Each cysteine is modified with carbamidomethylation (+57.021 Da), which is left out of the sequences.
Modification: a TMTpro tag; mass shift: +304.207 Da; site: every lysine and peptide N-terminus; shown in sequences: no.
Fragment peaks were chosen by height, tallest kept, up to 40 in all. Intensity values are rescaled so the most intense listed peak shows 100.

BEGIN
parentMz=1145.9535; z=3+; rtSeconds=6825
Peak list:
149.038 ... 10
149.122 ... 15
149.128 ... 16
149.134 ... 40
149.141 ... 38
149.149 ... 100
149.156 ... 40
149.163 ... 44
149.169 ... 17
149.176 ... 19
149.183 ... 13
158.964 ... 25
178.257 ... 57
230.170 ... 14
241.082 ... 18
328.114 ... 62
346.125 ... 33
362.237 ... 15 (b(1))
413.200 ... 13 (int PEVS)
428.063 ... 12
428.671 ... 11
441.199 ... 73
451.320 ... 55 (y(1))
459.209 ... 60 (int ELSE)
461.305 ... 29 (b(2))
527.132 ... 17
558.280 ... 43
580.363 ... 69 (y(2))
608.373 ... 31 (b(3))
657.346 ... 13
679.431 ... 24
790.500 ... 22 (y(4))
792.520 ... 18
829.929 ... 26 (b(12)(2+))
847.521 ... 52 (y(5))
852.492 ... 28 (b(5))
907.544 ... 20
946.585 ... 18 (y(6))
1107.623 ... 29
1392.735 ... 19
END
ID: GVFPFPEVSQHELSEINQFVGPLEK
How sure: 90%
Mods: only the fixed ones
Theoretical neutral mass: 3434.8371 Da
Bonds covered: 10 of 24
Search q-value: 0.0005
Source protein: Complex I assembly factor ACAD9, mitochondrial (Acad9, Q8JZN5)
Position in protein: 56-80

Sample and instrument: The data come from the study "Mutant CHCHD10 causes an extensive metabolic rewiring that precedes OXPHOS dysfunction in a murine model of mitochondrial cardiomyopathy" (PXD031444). Species: Mus musculus. Sample details: material: heart. Enzymatic digestion was performed using trypsin. For these measurements the instrument was Orbitrap Fusion Lumos and fragmentation was done by HCD.